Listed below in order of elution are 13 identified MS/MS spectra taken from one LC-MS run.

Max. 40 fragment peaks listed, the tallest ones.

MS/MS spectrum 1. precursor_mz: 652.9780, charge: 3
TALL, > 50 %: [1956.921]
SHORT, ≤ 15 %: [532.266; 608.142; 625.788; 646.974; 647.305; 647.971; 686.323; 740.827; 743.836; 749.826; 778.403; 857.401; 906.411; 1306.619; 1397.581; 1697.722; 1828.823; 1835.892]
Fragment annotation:
686.323: y13++
743.836: y14++
857.401: y16++
1828.823: y17+
1397.581: b13+
1697.722: b16+
646.974: precursor-H2O+++
647.305: precursor-NH3+++
1956.921: precursor+
Best candidate: KDLNDGENSHSEATQALK, 90%
Mods: none; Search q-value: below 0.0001; Protein's organism: Akkermansia muciniphila

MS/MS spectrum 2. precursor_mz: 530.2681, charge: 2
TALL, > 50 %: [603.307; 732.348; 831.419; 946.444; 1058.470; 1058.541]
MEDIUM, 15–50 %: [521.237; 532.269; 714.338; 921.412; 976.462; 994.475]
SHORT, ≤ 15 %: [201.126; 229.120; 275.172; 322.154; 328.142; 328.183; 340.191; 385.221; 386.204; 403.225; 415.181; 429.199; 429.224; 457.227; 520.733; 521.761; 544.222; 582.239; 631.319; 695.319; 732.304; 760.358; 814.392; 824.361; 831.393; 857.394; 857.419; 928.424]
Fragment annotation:
275.172: y2+
403.225: y3+
532.269: y4+
603.307: y5+
732.348: y6+
831.419: y7+
946.444: y8+
229.120: b2+
328.183: b3+
457.227: b4+
386.204: y3-NH3+
714.338: y6-H2O+
814.392: y7-NH3+
928.424: y8-H2O+
201.126: a2+
521.761: precursor-NH3++
415.181: internal DVEA
Best candidate: IDVEAEQQK, 99%
Mods: none; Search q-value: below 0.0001; Protein's organism: Akkermansia muciniphila

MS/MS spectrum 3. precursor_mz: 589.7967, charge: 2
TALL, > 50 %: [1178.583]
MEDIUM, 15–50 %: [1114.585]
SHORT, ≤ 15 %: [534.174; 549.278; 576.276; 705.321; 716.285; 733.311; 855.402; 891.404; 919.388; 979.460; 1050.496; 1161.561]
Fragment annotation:
979.460: y7+
1050.496: y8+
733.311: b6+
919.388: b7+
716.285: b6-NH3+
855.402: b7-CH4SO+
705.321: a6+
891.404: a7+
1178.583: precursor+
Best candidate: KAM(ox)QEEWLK, 90%
Mods: oxidation on M3; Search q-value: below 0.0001

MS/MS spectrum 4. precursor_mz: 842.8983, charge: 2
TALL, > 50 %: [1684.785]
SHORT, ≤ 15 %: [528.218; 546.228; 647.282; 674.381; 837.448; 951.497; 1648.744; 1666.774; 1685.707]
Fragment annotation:
674.381: y6+
837.448: y7+
951.497: y8+
546.228: b5+
647.282: b6+
528.218: b5-H2O+
1684.785: precursor+
Best candidate: GHTSYTSNYGLESLR, 90%
Mods: none; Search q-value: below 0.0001; Protein's organism: Akkermansia muciniphila

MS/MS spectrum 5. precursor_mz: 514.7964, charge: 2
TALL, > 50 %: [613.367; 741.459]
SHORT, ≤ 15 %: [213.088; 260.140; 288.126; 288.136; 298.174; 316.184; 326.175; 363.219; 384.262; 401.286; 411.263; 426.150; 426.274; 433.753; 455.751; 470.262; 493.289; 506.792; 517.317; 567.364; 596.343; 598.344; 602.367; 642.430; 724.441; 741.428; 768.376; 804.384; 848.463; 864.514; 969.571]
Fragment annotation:
401.286: y3+
613.367: y5+
741.459: y6+
288.136: b2+
384.262: y3-NH3+
596.343: y5-NH3+
724.441: y6-NH3+
260.140: a2+
213.088: internal PD
Best candidate: TWKPDILR, 90%
Mods: none; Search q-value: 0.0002; Protein's organism: Akkermansia muciniphila

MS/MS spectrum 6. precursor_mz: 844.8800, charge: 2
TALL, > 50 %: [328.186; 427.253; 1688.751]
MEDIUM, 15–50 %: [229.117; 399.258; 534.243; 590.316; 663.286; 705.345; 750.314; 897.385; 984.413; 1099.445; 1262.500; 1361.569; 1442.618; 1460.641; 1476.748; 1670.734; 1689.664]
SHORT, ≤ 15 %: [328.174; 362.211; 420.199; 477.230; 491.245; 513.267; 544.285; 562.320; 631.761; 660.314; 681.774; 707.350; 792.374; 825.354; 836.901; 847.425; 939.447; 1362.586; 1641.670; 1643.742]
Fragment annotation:
420.199: y3+
534.243: y4+
663.286: y5+
750.314: y6+
897.385: y7+
984.413: y8+
1099.445: y9+
1262.500: y10+
631.761: y10++
1361.569: y11+
1460.641: y12+
229.117: b2+
328.186: b3+
427.253: b4+
590.316: b5+
705.345: b6+
792.374: b7+
939.447: b8+
1442.618: y12-H2O+
399.258: a4+
562.320: a5+
1688.751: precursor+
477.230: internal VVYD
491.245: internal EVVY
Best candidate: VEVVYDSFSENMNR, 99%
Mods: none; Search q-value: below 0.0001; Protein's organism: Akkermansia muciniphila

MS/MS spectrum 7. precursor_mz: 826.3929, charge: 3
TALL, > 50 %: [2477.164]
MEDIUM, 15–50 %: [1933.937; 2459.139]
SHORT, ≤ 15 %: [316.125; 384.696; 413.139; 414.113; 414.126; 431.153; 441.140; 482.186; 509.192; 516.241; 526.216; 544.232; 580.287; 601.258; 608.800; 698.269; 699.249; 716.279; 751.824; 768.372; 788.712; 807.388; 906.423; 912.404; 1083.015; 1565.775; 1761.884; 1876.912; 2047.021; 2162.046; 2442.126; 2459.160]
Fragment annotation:
580.287: y11++
608.800: y12++
1565.775: y15+
1761.884: y17+
1876.912: y18+
1933.937: y19+
2047.021: y20+
2162.046: y21+
807.388: y24+++
316.125: b4+
431.153: b5+
544.232: b6+
601.258: b7+
716.279: b8+
912.404: b10+
906.423: b19++
413.139: b5-H2O+
414.126: b5-NH3+
526.216: b6-H2O+
698.269: b8-H2O+
699.249: b8-NH3+
516.241: a6+
2477.164: precursor+
Best candidate: GGNSDLGDPVYSVGHGVVTYAADAR, 90%
Mods: none; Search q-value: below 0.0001; Protein's organism: Akkermansia muciniphila

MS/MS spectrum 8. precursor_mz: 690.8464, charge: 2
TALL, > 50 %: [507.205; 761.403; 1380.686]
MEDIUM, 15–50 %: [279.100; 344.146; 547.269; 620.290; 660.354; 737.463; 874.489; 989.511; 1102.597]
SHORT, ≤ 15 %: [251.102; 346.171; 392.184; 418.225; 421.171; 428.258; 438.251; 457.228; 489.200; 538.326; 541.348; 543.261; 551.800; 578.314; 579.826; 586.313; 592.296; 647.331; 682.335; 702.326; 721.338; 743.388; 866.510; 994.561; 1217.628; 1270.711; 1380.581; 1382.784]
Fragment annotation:
418.225: y4+
547.269: y5+
660.354: y6+
761.403: y7+
874.489: y8+
989.511: y9+
1102.597: y10+
551.800: y10++
1217.628: y11+
279.100: b2+
392.184: b3+
507.205: b4+
620.290: b5+
721.338: b6+
743.388: y7-H2O+
489.200: b4-H2O+
251.102: a2+
592.296: a5+
682.335: precursor-NH3++
1380.686: precursor+
344.146: internal DLD
457.228: internal DLDI
Best candidate: YDLDITLEEAAK, 99%
Mods: none; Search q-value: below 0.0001; Protein's organism: Akkermansia muciniphila

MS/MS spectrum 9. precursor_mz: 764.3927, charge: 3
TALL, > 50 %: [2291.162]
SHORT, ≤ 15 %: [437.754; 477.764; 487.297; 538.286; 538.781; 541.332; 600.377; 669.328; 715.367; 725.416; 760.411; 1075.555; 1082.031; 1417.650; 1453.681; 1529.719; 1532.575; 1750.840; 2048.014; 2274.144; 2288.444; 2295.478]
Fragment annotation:
487.297: y4+
600.377: y5+
760.411: y6+
1075.555: y9+
538.286: y9++
669.328: y11++
1750.840: y15+
1082.031: y19++
541.332: b5+
477.764: b9++
2048.014: b18+
2291.162: precursor+
Best candidate: KAEVLNAIDFDSDLC(cam)ISRPK, 90%
Mods: carbamidomethylation on C15; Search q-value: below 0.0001; Protein's organism: Akkermansia muciniphila

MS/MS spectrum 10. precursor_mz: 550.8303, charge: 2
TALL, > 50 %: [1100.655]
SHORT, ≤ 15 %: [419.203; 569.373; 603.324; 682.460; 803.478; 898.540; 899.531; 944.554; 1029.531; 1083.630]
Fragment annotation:
569.373: y5+
682.460: y6+
944.554: y8+
419.203: b3+
603.324: b5+
1100.655: precursor+
Best candidate: RFDLAPILR, 90%
Mods: none; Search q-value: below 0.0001; Protein's organism: Akkermansia muciniphila

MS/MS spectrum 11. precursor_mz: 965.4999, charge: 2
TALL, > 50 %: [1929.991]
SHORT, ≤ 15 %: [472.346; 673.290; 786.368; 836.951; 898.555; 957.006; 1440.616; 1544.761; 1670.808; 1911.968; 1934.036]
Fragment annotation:
472.346: y4+
898.555: y8+
673.290: b11++
786.368: b13++
1670.808: b14+
1929.991: precursor+
Best candidate: EEVNEFFHSPEILVIK, 90%
Mods: none; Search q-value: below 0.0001; Protein's organism: Akkermansia muciniphila

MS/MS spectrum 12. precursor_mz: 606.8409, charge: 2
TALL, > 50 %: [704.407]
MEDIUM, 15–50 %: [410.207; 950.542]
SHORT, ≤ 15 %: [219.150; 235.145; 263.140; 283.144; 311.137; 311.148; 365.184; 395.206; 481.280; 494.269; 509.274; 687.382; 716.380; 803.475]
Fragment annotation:
395.206: y3+
494.269: y4+
704.407: y6+
803.475: y7+
950.542: y8+
263.140: b2+
410.207: b3+
509.274: b4+
687.382: y6-NH3+
235.145: a2+
481.280: a4+
283.144: internal YF-CO
311.137: internal YF
Best candidate: VYFVPLVYGR, 99%
Mods: none; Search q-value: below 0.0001; Protein's organism: Akkermansia muciniphila

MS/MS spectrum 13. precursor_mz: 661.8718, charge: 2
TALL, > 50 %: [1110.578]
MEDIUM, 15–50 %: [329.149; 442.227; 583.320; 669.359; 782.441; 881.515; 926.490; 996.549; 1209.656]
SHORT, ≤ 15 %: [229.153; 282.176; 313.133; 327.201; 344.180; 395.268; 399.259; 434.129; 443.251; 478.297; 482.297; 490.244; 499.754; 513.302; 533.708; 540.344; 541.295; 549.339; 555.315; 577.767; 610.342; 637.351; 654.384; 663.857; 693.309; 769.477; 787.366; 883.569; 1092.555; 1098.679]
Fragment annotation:
669.359: y5+
782.441: y6+
881.515: y7+
996.549: y8+
1110.578: y9+
1209.656: y10+
327.201: b3+
442.227: b4+
541.295: b5+
654.384: b6+
1092.555: y9-H2O+
637.351: b6-NH3+
513.302: a5+
Best candidate: IVNDVLIDFFK, 99%
Mods: none; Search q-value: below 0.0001; Protein's organism: Akkermansia muciniphila

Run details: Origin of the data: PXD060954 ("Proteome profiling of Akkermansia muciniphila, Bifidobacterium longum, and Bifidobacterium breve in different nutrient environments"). Taxonomy: Akkermansia muciniphila ATCC BAA-835. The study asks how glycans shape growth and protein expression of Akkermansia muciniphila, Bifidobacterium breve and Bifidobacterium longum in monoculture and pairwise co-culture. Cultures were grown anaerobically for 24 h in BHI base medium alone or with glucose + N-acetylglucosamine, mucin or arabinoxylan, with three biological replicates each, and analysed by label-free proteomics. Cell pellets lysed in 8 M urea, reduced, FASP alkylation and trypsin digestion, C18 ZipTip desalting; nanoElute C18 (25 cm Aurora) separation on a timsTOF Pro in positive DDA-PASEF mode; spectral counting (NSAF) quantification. Experimental condition: strain: ATCC BAA-835; treatment: monoculture; medium: BHI base medium; material: cell pellet; time: 24 h. Enzyme used for proteolysis: trypsin. Mass spectrometer used: timsTOF Pro.